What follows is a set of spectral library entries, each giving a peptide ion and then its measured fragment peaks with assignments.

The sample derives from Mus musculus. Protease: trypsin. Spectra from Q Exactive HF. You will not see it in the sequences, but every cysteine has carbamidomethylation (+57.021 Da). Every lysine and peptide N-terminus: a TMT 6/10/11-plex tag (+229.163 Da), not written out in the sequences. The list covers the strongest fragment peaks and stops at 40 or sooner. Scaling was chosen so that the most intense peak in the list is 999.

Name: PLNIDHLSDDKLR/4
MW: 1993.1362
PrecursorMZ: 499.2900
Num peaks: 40
110.0718 999 Imm-H
116.0710 40
150.1180 217
158.0926 58 y1-NH3
175.1192 258 y1
223.1557 128 internal HL-CO
225.0988 59 internal DH-CO
230.1706 525 tag ion
235.0827 45
236.0666 46
251.1505 89 internal HL
253.0936 146 internal DH
323.2345 208 y3++
366.1776 41 internal IDH
376.2766 60
380.7482 177 y4++
412.3129 144 a2
437.2616 50
440.3078 422 b2
460.2646 81 b6++
481.7780 256 y6++
526.3562 134 a3
538.3202 289 y7++
554.3511 676 b3
606.8499 178 y8++
639.4407 49 a4
645.4616 48 y3
664.3635 61 y9++
667.4343 77 b4
675.3513 73 b10++
782.4629 463 b5
788.4409 45
805.4186 41
808.4298 48
901.5081 39 b6-H2O
902.5150 53
918.5052 42
919.5138 55 b6
921.5190 51
962.5478 82 y6
Certainty: strong